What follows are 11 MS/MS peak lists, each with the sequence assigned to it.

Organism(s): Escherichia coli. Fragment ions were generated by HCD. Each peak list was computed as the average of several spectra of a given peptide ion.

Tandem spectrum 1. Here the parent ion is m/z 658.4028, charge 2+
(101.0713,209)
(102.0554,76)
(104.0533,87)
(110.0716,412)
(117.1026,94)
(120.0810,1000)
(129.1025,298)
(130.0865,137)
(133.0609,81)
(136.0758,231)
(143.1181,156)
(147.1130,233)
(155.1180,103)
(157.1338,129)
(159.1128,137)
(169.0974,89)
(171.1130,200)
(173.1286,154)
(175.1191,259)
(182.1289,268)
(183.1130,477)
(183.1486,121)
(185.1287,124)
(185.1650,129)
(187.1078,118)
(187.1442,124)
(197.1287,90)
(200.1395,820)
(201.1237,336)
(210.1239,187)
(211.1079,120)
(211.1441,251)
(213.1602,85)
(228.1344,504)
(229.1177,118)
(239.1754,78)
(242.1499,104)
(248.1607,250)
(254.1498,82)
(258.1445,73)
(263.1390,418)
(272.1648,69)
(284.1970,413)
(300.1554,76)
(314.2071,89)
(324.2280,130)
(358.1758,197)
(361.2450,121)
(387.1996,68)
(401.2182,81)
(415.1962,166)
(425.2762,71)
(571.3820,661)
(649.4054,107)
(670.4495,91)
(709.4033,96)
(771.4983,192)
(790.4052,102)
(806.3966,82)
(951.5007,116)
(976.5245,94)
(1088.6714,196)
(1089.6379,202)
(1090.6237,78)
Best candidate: QVFGLTVPLITK (confidence 99%)
Share of listed intensity explained: 61%
Matched peaks:
* 120.0810 = imm(F)
* 200.1395 = a2
* 571.3820 = y5
* 228.1344 = b2
* 183.1130 = internal TV-H2O
* 201.1237 = internal TV
* 129.1025 = y1-H2O
* 211.1441 = internal PL
* 248.1607 = y2
* 147.1130 = y1
* 101.0713 = a1
* 171.1130 = internal GL
* 358.1758 = b3-NH3
* 1088.6714 = y10
* 771.4983 = y7
* 210.1239 = b2-H2O
* 415.1962 = b4-NH3
* 143.1181 = internal GL-CO
* 173.1286 = internal TV-CO
* 130.0865 = y1-NH3
* 324.2280 = internal PLI
* 361.2450 = y3
* 183.1486 = internal PL-CO
* 211.1079 = b2-NH3
* 670.4495 = y6
* 197.1287 = internal VP
* 314.2071 = internal LTV
* 254.1498 = internal GLT-H2O
* 425.2762 = internal PLIT
* 272.1648 = internal GLT

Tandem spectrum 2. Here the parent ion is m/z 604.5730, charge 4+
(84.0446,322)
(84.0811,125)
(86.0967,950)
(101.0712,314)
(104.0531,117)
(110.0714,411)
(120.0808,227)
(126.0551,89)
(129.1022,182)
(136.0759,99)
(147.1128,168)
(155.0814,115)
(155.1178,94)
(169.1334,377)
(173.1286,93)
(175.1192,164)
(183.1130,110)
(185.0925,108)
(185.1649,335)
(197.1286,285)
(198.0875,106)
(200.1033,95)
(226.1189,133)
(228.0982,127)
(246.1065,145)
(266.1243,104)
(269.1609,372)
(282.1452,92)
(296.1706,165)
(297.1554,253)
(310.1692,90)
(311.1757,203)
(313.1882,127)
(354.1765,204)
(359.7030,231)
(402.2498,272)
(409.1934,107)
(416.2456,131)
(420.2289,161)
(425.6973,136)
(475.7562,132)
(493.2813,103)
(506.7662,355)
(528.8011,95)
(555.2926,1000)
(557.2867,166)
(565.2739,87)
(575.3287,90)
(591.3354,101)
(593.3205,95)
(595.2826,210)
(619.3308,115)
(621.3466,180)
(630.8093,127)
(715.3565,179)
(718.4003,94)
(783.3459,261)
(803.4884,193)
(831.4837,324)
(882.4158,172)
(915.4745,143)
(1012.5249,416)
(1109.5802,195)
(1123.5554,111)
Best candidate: PLPGAQQTVN[Deamidated]TVVPPSLSAHC[Carbamidomethyl]LK (confidence 90%)
Share of listed intensity explained: 43%
Matched peaks:
* 555.2926 = y10++
* 86.0967 = imm(L/I)
* 1012.5249 = y9
* 110.0714 = imm(H)
* 506.7662 = y9++
* 84.0446 = imm(Q-NH3)
* 101.0712 = imm(Q)
* 354.1765 = internal PGAQ
* 1109.5802 = y10
* 129.1022 = y1-H2O
* 715.3565 = y6
* 147.1128 = y1
* 557.2867 = y4
* 420.2289 = y3
* 915.4745 = y8
* 226.1189 = internal PGA
* 84.0811 = imm(K-NH3)
* 282.1452 = internal PPS

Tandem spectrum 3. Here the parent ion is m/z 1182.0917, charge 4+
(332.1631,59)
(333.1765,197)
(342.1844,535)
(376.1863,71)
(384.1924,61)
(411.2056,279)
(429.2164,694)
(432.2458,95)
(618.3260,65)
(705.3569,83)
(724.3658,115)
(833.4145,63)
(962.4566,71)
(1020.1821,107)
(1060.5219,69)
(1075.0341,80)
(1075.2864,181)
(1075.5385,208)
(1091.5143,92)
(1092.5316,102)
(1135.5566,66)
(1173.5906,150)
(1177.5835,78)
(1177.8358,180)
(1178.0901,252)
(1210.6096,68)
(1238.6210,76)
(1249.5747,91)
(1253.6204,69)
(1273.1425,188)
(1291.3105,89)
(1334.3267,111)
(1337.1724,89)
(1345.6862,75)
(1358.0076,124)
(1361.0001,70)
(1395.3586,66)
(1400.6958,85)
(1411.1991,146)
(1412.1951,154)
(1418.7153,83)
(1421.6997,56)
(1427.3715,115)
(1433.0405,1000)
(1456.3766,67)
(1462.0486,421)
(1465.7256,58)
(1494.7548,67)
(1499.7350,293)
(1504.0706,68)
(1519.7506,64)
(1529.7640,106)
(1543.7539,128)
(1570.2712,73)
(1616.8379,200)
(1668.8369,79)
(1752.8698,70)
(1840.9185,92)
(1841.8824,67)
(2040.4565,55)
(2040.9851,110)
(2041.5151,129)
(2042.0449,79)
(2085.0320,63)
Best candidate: PMLSPQAELELLETDERLDALLERLEAGETLSAEEQSWVDAK (confidence 90%)
Share of listed intensity explained: 64%
Matched peaks:
* 1433.0405 = y38+++
* 429.2164 = b4
* 342.1844 = b3
* 1462.0486 = y39+++
* 1499.7350 = y40+++
* 411.2056 = b4-H2O
* 1178.0901 = p-NH3++++ isotope
* 333.1765 = y3
* 1273.1425 = y23++
* 1177.8358 = p-NH3++++
* 1358.0076 = y36+++
* 1334.3267 = y35+++
* 1020.1821 = y27+++
* 1529.7640 = y27++
* 1092.5316 = y9 isotope
* 432.2458 = y4
* 1091.5143 = y9
* 1249.5747 = y11
* 1291.3105 = y34+++
* 1400.6958 = y37+++
* 705.3569 = y6
* 1177.5835 = p-H2O++++
* 962.4566 = y8
* 1253.6204 = y33+++
* 1210.6096 = y32+++
* 1494.7548 = b26-NH3++
* 618.3260 = y5
* 833.4145 = y7
* 384.1924 = internal SPQA
* 332.1631 = internal MLS

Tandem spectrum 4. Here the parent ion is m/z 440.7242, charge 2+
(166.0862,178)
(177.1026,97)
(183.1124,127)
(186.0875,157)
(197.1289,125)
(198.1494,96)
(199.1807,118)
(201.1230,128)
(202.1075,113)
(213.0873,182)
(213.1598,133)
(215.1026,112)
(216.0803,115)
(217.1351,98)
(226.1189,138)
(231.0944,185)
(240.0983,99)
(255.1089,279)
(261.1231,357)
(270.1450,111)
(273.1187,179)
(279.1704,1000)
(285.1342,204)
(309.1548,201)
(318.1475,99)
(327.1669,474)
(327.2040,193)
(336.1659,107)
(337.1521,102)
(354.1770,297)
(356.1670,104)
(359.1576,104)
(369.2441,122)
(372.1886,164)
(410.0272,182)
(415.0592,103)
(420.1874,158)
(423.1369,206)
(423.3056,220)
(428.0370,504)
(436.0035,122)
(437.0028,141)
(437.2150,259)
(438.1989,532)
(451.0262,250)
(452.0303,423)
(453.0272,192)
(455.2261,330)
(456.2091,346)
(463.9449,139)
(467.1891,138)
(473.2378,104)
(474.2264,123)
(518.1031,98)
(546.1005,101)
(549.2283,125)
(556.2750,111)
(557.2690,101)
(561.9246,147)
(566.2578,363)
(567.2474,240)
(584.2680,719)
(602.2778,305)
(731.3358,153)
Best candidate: QGSVTEFL (confidence 99%)
Share of listed intensity explained: 30%
Matched peaks:
* 279.1704 = y2
* 584.2680 = b6-H2O
* 456.2091 = b5-NH3
* 455.2261 = b5-H2O
* 602.2778 = b6
* 354.1770 = b4-H2O
* 255.1089 = b3-H2O
* 273.1187 = b3
* 372.1886 = b4
* 186.0875 = b2
* 731.3358 = b7-H2O
* 473.2378 = b5

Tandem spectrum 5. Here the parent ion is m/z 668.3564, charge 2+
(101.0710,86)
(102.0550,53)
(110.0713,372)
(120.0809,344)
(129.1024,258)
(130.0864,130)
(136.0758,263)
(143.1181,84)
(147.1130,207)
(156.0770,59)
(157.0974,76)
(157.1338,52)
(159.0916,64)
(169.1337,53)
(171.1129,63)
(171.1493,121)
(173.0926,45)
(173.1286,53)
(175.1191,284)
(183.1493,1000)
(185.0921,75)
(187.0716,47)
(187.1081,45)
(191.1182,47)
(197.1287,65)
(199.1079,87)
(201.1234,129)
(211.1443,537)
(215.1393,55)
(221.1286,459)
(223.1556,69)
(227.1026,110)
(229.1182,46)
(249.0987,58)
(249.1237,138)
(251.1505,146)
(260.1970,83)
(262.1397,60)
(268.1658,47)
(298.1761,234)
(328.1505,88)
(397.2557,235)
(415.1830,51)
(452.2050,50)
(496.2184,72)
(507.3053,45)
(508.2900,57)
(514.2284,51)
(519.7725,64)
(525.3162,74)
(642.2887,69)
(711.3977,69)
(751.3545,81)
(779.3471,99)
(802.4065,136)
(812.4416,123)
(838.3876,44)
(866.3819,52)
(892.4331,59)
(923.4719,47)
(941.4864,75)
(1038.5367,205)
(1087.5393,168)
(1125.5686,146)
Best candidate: PLSPETWQHLK (confidence 99%)
Share of listed intensity explained: 64%
Matched peaks:
* 183.1493 = a2
* 211.1443 = b2
* 110.0713 = imm(H)
* 129.1024 = y1-H2O
* 397.2557 = y3
* 298.1761 = b3
* 147.1130 = y1
* 1038.5367 = y8
* 1125.5686 = y9
* 251.1505 = internal HL
* 130.0864 = y1-NH3
* 201.1234 = internal LS
* 812.4416 = y6
* 227.1026 = internal PE
* 779.3471 = internal PETWQH
* 328.1505 = internal PET
* 199.1079 = internal PE-CO
* 101.0710 = imm(Q)
* 260.1970 = y2
* 157.0974 = internal SP-CO
* 941.4864 = y7
* 185.0921 = internal SP
* 525.3162 = y4
* 711.3977 = y5
* 642.2887 = internal PETWQ
* 223.1556 = internal HL-CO
* 159.0916 = imm(W)
* 519.7725 = y8++
* 508.2900 = y4-NH3
* 173.1286 = internal LS-CO
* 102.0550 = imm(E)
* 514.2284 = internal PETW
* 415.1830 = internal SPET
* 452.2050 = internal WQH
* 923.4719 = y7-H2O
* 507.3053 = y4-H2O

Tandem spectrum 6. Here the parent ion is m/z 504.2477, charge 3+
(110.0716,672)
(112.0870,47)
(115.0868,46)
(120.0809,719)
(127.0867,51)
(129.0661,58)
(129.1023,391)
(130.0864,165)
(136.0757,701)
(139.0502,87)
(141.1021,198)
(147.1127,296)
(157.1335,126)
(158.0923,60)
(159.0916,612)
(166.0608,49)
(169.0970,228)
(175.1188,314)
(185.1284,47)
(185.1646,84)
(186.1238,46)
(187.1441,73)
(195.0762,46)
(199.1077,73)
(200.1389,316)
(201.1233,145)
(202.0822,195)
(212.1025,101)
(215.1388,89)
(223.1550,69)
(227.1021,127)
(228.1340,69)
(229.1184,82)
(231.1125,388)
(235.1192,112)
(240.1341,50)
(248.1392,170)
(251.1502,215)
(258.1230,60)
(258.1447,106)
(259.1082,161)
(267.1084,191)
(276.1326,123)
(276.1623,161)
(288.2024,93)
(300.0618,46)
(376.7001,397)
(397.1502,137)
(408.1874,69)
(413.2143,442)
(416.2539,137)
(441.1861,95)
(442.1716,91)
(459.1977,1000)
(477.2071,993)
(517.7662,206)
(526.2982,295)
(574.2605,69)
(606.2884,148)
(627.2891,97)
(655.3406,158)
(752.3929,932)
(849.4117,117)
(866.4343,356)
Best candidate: QFSNPANPEIHEK (confidence 99%)
Share of listed intensity explained: 68%
Matched peaks:
* 459.1977 = b4-H2O
* 477.2071 = b4
* 752.3929 = y6
* 120.0809 = imm(F)
* 110.0716 = imm(H)
* 413.2143 = y3
* 376.7001 = y6++
* 129.1023 = y1-H2O
* 866.4343 = y7
* 147.1127 = y1
* 526.2982 = y4
* 169.0970 = internal PA
* 251.1502 = internal IH
* 517.7662 = y9++
* 141.1021 = internal PA-CO
* 202.0822 = internal SN
* 267.1084 = internal HE
* 248.1392 = a2
* 130.0864 = y1-NH3
* 259.1082 = b2-NH3
* 655.3406 = y5
* 606.2884 = internal PEIHE
* 227.1021 = internal PE
* 276.1326 = b2
* 849.4117 = y7-NH3
* 258.1447 = y2-H2O
* 212.1025 = internal NP
* 627.2891 = b6-H2O
* 199.1077 = internal PE-CO
* 574.2605 = b5
* 223.1550 = internal IH-CO
* 258.1230 = b2-H2O

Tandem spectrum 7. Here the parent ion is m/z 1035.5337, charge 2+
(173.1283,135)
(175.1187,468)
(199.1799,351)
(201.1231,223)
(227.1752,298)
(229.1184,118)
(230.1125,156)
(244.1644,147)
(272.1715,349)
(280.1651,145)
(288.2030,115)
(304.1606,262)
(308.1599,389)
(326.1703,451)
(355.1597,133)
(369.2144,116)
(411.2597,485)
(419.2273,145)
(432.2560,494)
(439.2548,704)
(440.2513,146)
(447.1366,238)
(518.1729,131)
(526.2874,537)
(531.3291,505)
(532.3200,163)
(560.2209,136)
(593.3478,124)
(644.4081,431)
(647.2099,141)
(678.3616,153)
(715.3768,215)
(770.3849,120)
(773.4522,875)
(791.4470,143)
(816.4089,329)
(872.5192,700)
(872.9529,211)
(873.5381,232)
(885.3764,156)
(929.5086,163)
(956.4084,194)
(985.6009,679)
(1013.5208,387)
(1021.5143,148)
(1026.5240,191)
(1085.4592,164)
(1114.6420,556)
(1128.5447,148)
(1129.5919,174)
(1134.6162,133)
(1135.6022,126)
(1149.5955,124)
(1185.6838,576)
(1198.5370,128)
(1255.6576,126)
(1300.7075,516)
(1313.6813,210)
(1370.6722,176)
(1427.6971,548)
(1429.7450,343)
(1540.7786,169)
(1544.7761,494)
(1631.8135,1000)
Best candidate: Q[Gln->pyro-Glu]TLLSDEDAELVEIVKER (confidence 99%)
Share of listed intensity explained: 73%
Matched peaks:
* 1631.8135 = y14
* 773.4522 = y6
* 439.2548 = b4
* 872.5192 = y7
* 985.6009 = y8
* 1185.6838 = y10
* 1114.6420 = y9
* 526.2874 = b5
* 1300.7075 = y11
* 531.3291 = y4
* 1544.7761 = y13
* 432.2560 = y3
* 411.2597 = a4
* 175.1187 = y1
* 326.1703 = b3
* 644.4081 = y5
* 308.1599 = b3-H2O
* 199.1799 = internal LL-CO
* 1429.7450 = y12
* 816.4089 = y14++
* 227.1752 = internal LL
* 304.1606 = y2
* 447.1366 = internal SDED
* 201.1231 = internal LS
* 715.3768 = y12++
* 872.9529 = y15++
* 956.4084 = b9
* 1026.5240 = p-H2O++
* 1085.4592 = b10
* 885.3764 = b8
* 440.2513 = b4 isotope
* 173.1283 = internal LS-CO
* 1198.5370 = b11
* 593.3478 = y10++
* 229.1184 = internal VE

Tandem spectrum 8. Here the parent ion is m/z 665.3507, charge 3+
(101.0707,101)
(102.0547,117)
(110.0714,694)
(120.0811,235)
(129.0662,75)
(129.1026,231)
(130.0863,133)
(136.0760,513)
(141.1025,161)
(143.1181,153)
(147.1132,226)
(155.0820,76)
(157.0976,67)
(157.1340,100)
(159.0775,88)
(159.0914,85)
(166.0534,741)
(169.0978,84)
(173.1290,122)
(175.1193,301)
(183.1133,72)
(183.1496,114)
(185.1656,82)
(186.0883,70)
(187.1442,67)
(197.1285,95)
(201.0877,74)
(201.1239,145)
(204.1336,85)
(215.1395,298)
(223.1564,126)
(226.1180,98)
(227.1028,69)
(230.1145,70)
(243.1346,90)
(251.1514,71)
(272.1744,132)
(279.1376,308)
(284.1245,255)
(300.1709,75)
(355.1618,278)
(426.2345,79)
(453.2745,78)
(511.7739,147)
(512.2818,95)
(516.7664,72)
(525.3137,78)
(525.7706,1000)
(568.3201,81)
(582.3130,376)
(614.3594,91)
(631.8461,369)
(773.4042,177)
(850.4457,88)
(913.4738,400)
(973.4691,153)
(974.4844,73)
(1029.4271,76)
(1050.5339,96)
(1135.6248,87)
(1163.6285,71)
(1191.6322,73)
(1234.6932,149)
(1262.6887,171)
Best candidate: RAEIVAGSEHIVPADAVIM[Oxidation] (confidence 90%)
Share of listed intensity explained: 59%
Matched peaks:
* 525.7706 = b10++
* 166.0534 = y1
* 110.0714 = imm(H)
* 913.4738 = b9
* 582.3130 = b11++
* 631.8461 = b12++
* 279.1376 = y2
* 215.1395 = y2-CH4SO
* 355.1618 = internal PADA
* 284.1245 = internal PAD
* 773.4042 = b15++
* 1262.6887 = b12
* 141.1025 = internal PA-CO
* 1234.6932 = a12
* 223.1564 = internal HI-CO
* 102.0547 = imm(E)
* 101.0707 = internal AG-CO
* 1050.5339 = b10
* 197.1285 = internal VP
* 243.1346 = internal EI
* 1135.6248 = a11
* 169.0978 = internal PA
* 129.0662 = internal AG
* 201.0877 = internal AE
* 516.7664 = b10-H2O++
* 251.1514 = internal HI
* 1163.6285 = b11

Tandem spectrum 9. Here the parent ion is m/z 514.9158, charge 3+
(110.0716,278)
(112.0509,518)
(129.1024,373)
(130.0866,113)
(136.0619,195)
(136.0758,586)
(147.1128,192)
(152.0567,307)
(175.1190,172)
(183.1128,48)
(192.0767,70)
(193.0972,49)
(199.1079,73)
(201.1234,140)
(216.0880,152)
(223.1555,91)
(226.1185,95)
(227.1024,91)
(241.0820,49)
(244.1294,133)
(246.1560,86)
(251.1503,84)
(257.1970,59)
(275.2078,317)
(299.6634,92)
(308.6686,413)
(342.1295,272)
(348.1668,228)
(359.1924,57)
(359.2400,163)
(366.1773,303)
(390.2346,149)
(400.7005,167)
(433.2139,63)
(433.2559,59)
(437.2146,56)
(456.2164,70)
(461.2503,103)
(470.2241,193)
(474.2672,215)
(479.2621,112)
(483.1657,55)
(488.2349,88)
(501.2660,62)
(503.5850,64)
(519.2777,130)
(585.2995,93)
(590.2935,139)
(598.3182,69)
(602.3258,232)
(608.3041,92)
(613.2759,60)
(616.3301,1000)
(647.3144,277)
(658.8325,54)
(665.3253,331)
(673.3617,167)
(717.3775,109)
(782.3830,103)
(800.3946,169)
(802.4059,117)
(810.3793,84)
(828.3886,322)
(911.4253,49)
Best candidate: QM[Oxidation]HSLQEAQDIAR (confidence 99%)
Share of listed intensity explained: 15%
Matched peaks:
* 110.0716 = imm(H)
* 602.3258 = y5
* 474.2672 = y4
* 175.1190 = y1
* 673.3617 = y6
* 359.2400 = y3
* 802.4059 = y7
* 585.2995 = y5-NH3
* 246.1560 = y2
* 613.2759 = b5
* 483.1657 = b4-NH3

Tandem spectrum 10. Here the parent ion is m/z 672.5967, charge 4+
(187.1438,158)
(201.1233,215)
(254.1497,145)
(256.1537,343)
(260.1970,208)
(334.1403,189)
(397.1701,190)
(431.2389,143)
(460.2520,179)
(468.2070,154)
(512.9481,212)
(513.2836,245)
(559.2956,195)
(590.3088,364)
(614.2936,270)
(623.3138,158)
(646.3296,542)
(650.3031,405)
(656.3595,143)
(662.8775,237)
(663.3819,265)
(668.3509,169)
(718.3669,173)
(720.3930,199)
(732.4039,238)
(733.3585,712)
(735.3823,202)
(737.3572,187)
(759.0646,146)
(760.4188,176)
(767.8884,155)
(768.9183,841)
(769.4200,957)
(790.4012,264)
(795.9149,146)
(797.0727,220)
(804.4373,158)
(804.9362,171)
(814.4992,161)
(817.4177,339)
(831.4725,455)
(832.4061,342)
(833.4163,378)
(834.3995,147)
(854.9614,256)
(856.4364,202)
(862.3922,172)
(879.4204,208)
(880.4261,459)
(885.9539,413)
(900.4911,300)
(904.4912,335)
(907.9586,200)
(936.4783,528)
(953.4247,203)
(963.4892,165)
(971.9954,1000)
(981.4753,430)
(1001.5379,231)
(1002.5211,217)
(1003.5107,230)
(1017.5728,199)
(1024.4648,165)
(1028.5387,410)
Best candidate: QAVDAFIATHVRPNSVTFSSQQQR (confidence 99%)
Share of listed intensity explained: 36%
Matched peaks:
* 971.9954 = y17++
* 733.3585 = y6
* 646.3296 = y5
* 936.4783 = y16++
* 880.4261 = y7
* 981.4753 = y8
* 885.9539 = y15++
* 1028.5387 = y18++
* 817.4177 = y14++
* 614.2936 = b6-H2O
* 797.0727 = y21+++
* 201.1233 = internal VT
* 559.2956 = y4
* 397.1701 = b4-NH3
* 334.1403 = internal DAF
* 767.8884 = y13++
* 468.2070 = b5-NH3
* 431.2389 = y3

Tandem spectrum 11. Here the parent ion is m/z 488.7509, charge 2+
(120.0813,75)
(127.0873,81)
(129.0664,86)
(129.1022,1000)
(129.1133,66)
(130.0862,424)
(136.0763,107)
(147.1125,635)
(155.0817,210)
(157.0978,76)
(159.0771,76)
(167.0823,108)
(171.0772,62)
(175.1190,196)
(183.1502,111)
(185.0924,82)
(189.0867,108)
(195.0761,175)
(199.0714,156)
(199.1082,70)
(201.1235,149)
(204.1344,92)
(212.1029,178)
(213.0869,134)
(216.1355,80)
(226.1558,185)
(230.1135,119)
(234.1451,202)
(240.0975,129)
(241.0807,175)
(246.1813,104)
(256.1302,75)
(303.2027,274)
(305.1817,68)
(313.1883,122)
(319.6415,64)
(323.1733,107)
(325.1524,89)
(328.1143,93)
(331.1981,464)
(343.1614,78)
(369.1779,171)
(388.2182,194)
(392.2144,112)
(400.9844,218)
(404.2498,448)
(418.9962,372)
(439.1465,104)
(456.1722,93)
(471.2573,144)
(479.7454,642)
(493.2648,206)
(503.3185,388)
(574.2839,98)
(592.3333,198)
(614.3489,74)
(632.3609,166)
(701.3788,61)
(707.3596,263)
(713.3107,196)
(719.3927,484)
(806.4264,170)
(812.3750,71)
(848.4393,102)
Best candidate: QESEVTGVK (confidence 99%)
Share of listed intensity explained: 48%
Matched peaks:
* 129.1022 = y1-H2O
* 479.7454 = p-H2O++
* 147.1125 = y1
* 719.3927 = y7
* 404.2498 = y4
* 130.0862 = y1-NH3
* 503.3185 = y5
* 303.2027 = y3
* 713.3107 = b7-H2O
* 241.0807 = b2-NH3
* 632.3609 = y6
* 240.0975 = b2-H2O
* 230.1135 = a2
* 246.1813 = y2
* 848.4393 = y8
* 328.1143 = b3-NH3
* 456.1722 = b4-H2O
* 614.3489 = y6-H2O
* 812.3750 = b8-H2O
* 701.3788 = y7-H2O